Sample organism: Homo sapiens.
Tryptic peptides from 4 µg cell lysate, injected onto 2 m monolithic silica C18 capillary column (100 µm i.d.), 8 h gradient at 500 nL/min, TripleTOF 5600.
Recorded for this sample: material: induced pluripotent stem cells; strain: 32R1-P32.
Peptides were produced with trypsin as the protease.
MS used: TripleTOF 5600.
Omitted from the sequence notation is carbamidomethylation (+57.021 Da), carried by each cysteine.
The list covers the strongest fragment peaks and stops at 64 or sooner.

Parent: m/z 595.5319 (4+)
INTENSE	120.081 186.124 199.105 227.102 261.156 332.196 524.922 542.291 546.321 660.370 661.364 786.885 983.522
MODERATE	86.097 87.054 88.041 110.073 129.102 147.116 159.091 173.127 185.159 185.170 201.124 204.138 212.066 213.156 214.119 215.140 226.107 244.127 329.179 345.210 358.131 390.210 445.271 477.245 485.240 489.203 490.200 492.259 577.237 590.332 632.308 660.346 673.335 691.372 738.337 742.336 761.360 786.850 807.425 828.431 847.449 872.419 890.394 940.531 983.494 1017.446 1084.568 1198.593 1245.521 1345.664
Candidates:
  NVNNEVHFFENNNFNTIANK (90%)
Calculated monoisotopic mass: 2378.1040 Da; Precursor error: -2.3 ppm; Explained intensity: 38%; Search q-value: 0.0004; Order taken from the database: N1-V2, N3-H7, F8-N13, N19-K20
Assignments:
imm L/I 86.10
a1+ 87.05
imm H 110.07
imm F 120.08
y1-H2O+ 129.10
a2+ 186.12
b2+ 214.12
y2-NH3+ 244.13
y2+ 261.16
y3+ 332.20
y4+ 445.27
y5+ 546.32
y6+ 660.37
b13++ 786.85
y13++ 786.89
y7+ 807.43